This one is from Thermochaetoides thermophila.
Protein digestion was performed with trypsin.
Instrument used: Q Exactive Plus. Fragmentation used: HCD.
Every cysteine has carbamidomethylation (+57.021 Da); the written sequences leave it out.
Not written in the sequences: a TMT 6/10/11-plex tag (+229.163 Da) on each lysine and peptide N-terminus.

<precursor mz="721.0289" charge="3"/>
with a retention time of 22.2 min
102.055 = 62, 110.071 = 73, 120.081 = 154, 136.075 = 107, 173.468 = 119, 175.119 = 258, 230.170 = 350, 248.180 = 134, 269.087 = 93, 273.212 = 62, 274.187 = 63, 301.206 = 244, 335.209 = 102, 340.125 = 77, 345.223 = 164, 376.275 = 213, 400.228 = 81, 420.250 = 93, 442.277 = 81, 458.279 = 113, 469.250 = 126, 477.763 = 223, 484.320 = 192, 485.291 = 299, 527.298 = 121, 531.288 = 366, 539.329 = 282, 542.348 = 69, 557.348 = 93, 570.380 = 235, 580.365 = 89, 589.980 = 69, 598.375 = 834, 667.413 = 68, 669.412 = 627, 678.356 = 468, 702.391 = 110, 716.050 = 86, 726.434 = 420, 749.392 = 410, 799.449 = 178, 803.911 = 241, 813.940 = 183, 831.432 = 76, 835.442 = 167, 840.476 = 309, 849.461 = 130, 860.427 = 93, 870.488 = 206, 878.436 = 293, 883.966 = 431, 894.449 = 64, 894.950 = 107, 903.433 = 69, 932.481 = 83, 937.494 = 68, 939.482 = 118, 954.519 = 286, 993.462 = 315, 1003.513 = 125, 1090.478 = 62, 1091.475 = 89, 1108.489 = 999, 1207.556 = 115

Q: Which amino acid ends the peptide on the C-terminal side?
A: R (arginine).

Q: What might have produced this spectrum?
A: APSIAGNNVDDEAFGEAVR
How sure: near certain

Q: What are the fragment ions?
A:
102.06  immonium E
120.08  immonium F
175.12  y1
230.17  intact tag
273.21  a1
274.19  y2
301.21  b1
345.22  y3
485.29  b3
531.29  y5
570.38  a4
580.37  b4-H2O
598.38  b4
669.41  b5
678.36  y6
726.43  b6
749.39  y7
840.48  b7
860.43  y8-H2O
878.44  y8
937.49  b8-NH3
954.52  b8
993.46  y9
1090.48  y10-H2O
1108.49  y10
1207.56  y11

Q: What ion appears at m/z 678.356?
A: m/z 678.356 corresponds to y6, i.e. the last 6 residues (FGEAVR), charge 1+.

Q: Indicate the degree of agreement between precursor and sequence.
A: The m/z should be 721.0289 in theory, so the error is -0.1 ppm.

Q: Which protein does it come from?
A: Chalcone isomerase-like protein (CTHT_0068870, G0SH64, Chaetomium thermophilum), residues 271 to 289.